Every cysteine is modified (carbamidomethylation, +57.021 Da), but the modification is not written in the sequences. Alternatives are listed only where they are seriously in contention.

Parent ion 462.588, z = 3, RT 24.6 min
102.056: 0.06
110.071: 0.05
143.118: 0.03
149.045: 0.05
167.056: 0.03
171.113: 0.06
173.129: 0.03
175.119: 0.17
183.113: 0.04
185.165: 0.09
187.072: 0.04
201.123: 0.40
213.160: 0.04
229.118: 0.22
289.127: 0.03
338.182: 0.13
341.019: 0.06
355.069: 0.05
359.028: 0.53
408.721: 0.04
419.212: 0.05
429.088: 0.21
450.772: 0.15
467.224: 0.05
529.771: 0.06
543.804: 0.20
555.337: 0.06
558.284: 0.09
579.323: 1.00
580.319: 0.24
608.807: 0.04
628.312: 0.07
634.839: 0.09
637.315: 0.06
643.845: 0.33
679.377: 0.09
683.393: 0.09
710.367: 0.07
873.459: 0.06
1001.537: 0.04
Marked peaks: 175.119 -> y(1), 450.772 -> y(8)^2, 543.804 -> y(10)^2, 579.323 -> y(11)^2, 643.845 -> y(12)^2, 229.118 -> b(2), 555.337 -> y(5)-17, 683.393 -> y(6)-17, 634.839 -> y(12)-18^2, 201.123 -> a(2), 187.072 -> int GE, 102.056 -> imm E
Match: VEAGETVQGALRR, probability 0.90
Mods: none; Chemical formula: C57H100N20O20; Calculated mass: 1384.7423 Da; Backbone bonds with an ion: 5 of 12; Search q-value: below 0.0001; From protein: Nudix hydrolase domain-containing protein (FRAAL6310, Q0RC94)

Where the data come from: The origin of the sample is Frankia alni ACN14a. Cleavage enzyme: trypsin. Which instrument? Q Exactive.